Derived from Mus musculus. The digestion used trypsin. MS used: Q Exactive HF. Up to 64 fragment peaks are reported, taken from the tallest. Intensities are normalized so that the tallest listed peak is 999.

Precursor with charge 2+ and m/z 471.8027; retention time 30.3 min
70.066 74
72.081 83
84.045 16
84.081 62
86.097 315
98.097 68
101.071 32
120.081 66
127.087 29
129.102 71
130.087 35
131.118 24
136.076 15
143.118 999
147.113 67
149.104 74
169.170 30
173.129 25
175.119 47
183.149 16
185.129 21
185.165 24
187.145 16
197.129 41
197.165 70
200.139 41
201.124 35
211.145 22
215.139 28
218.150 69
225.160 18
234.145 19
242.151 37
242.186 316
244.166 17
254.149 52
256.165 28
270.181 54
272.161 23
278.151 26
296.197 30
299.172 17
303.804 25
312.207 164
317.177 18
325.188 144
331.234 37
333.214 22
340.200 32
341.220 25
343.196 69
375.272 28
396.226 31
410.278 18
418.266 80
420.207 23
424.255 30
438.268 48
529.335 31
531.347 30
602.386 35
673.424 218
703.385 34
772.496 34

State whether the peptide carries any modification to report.
Yes, it is modified: carbamidomethylation on the N-terminus.

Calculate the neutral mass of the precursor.
941.591 Da; that is (m/z − 1.00728) times 2.

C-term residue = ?
Lysine (K)

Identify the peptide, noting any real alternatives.
[Carbamidomethyl]-IVAALSIAK, probability 90%

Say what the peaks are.
147.113 (y1) | 218.150 (y2) | 331.234 (y3) | 418.266 (y4) | 531.347 (y5) | 602.386 (y6) | 673.424 (y7) | 772.496 (y8) | 270.181 (b2) | 341.220 (b3) | 129.102 (y1-H2O) | 130.087 (y1-NH3) | 200.139 (y2-H2O) | 201.124 (y2-NH3) | 143.118 (a1) | 242.186 (a2) | 185.129 (internal-AL) | 242.151 (internal-VAA) | 254.149 (internal-ALS-H2O) | 256.165 (internal-AAL) | 272.161 (internal-ALS) | 343.196 (internal-AALS) | 72.081 (Imm-V) | 84.081 (Imm-K-NH3) | 86.097 (Imm-L/I)

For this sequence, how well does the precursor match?
The deviation from the calculated m/z of 471.8028 is -0.1 ppm.